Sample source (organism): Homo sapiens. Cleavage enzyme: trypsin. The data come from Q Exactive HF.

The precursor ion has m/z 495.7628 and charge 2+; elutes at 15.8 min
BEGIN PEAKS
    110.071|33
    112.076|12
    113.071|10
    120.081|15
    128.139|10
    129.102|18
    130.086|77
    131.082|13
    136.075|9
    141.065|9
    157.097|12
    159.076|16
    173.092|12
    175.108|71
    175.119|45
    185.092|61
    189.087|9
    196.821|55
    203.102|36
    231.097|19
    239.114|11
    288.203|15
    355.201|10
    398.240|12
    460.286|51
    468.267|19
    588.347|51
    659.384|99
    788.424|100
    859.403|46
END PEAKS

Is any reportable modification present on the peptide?
No, none.

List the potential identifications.
TTEAQATIR
How sure: secure

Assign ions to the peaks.
y1: 175.119
y2: 288.203
y4: 460.286
y5: 588.347
y6: 659.384
y7: 788.424
b2: 203.102
b2-18: 185.092
a2: 175.108
int(AT): 173.092
int(TE): 231.097

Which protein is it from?
BPI fold-containing family B member 1 (BPIFB1, Q8TDL5), residues 134 to 142.